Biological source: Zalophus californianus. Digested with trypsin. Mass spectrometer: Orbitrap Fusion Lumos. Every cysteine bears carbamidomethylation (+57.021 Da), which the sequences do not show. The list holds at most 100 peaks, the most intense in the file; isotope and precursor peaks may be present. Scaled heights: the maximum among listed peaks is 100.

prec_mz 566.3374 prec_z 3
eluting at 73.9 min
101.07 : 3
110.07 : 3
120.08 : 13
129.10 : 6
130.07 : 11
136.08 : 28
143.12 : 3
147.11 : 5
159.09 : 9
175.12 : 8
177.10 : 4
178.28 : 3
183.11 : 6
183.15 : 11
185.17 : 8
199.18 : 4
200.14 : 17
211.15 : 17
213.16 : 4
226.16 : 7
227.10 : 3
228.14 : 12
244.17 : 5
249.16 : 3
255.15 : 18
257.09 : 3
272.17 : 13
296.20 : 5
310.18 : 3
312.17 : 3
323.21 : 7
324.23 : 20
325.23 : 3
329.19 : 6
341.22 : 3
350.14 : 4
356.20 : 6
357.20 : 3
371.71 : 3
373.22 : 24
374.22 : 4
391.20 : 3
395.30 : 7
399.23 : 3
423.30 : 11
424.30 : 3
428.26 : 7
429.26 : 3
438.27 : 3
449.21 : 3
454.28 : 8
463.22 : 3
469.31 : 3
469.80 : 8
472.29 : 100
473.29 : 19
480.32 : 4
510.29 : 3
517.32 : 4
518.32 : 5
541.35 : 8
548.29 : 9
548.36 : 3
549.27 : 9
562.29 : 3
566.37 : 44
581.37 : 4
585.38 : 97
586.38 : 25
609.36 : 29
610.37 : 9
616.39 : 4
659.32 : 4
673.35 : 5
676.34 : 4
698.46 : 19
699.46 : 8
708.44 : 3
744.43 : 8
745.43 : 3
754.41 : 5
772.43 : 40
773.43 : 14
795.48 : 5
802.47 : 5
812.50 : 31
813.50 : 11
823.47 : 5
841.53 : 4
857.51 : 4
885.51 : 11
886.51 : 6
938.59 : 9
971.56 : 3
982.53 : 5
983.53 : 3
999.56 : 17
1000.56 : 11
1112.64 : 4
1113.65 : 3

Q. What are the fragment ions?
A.
- y1 +R, 175.12
- y2 +P, 272.17
- y3 +T, 373.22
- y4 +V, 472.29
- y5 +I, 585.38
- y6 +I, 698.46
- y7 +N, 812.50
- b2 +PL, 211.15
- b3 +L, 324.23
- b4 +V, 423.30
- b5 +G, 480.32
- b6 +E, 609.36
- b7 +Y, 772.43
- b8 +L, 885.51
- b9 +N, 999.56
- b10 +I, 1112.64
- y2-NH3, 255.15
- y3-NH3, 356.20
- y4-H2O, 454.28
- y4-NH3²⁺, 228.14
- y6-NH3²⁺, 341.22
- y7-NH3, 795.48
- b7-H2O, 754.41
- b9-NH3, 982.53
- a2, 183.15
- a4, 395.30
- a6, 581.37
- a7, 744.43
- a9, 971.56
- int(LV-CO), 185.17
- int(LV), 213.16
- int(GEY), 350.14
- int(YLN), 391.20
- int(LVGE), 399.23
- int(VGEY), 449.21
- int(GEYL), 463.22
- immonium Y, 136.08
- b3 M+1, 325.23
- y3 M+1, 374.22
- b4 M+1, 424.30
- y4 M+1, 473.29
- y5 M+1, 586.38
- b6 M+1, 610.37
- y6 M+1, 699.46
- a7 M+1, 745.43
- b7 M+1, 773.43
- y7 M+1, 813.50
- b8 M+1, 886.51
- b9-NH3 M+1, 983.53
- b9 M+1, 1000.56

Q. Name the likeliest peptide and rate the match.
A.
  PLLVGEYLNIIVTPR, probability 99%

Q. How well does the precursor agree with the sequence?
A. -1.2 ppm, based on a calculated m/z of 566.3381.

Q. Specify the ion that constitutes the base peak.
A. The peak at m/z 472.29 comes from y4, that is, the last 4 residues (VTPR), charge 1+.